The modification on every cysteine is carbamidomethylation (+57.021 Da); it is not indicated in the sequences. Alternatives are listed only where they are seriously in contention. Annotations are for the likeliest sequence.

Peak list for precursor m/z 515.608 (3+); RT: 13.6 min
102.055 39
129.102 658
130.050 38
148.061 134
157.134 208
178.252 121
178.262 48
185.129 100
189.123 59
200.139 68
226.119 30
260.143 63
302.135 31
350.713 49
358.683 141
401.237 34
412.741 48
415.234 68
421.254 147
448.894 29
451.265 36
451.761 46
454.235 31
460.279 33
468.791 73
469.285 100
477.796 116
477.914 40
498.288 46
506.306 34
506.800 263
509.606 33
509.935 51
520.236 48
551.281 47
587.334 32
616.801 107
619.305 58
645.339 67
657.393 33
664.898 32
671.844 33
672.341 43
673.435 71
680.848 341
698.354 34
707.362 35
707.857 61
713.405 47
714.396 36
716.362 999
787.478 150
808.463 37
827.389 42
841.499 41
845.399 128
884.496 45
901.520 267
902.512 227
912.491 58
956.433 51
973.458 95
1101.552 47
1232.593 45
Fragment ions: 102.055 -> immonium E | 130.050 -> y1-H2O | 148.061 -> y1 | 157.134 -> a2 | 185.129 -> b2 | 200.139 -> int(AK) | 260.143 -> int(KM) | 350.713 -> b6^2 | 358.683 -> y6^2 | 415.234 -> b7^2 | 454.235 -> y11^3 | 477.914 -> y12^3 | 509.606 -> p-H2O^3 | 509.935 -> p-NH3^3 | 520.236 -> y4 | 551.281 -> y9^2 | 616.801 -> y10^2 | 619.305 -> y5 | 671.844 -> y11-H2O^2 | 672.341 -> y11-NH3^2 | 680.848 -> y11^2 | 698.354 -> y6-H2O | 707.362 -> y12-H2O^2 | 707.857 -> y12-NH3^2 | 716.362 -> y6 | 827.389 -> y7-H2O | 845.399 -> y7 | 956.433 -> y8-NH3 | 973.458 -> y8 | 1101.552 -> y9 | 1232.593 -> y10
Rank 1: LAKMKQEPVRSEE (secure, 99%)
Modified residues: none; Formula: C65H113N19O22S; Cleavages seen: 10 of 12; Precursor neutral mass: 1543.802 Da; Residues the ladder does not order: R10-E12

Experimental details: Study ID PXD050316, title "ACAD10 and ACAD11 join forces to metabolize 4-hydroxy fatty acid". Sample origin: Homo sapiens. Sample conditions: material: cell lysate affinity pull-down; extract: anti-HA pull-down. The proteins underwent Glu-C digestion. The measurements used Orbitrap Fusion Lumos as the mass spectrometer and HCD for fragmentation.